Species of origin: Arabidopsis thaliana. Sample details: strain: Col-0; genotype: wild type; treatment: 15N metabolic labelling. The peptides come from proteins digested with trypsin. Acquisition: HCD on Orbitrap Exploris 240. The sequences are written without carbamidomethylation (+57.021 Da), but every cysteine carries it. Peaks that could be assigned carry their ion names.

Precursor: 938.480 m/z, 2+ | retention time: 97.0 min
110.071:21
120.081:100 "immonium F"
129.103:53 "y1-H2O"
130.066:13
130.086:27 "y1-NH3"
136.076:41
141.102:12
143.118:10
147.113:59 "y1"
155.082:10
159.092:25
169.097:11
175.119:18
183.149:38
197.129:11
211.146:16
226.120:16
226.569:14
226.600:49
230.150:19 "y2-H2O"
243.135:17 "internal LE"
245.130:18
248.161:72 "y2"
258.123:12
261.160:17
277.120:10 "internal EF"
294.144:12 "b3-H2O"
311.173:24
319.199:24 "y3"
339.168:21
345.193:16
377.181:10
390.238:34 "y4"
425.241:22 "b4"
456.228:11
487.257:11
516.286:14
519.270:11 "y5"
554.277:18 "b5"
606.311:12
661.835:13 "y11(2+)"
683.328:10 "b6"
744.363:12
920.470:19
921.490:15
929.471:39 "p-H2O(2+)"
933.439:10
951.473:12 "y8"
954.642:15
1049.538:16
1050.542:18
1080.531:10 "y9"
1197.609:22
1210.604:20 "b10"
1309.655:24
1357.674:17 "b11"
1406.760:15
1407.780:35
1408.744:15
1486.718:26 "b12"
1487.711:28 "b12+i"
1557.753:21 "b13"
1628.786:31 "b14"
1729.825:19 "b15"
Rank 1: [Gln->pyro-Glu]-QSLLEEIEREFEAATK
ID confidence: 99%
Competing matches: nothing close
PTMs: cyclisation to pyroglutamate on the N-terminus
Calculated monoisotopic mass: 1874.9262 Da
Matched intensity: 51%
Residues the ladder does not order: Q1-L4, R9-E10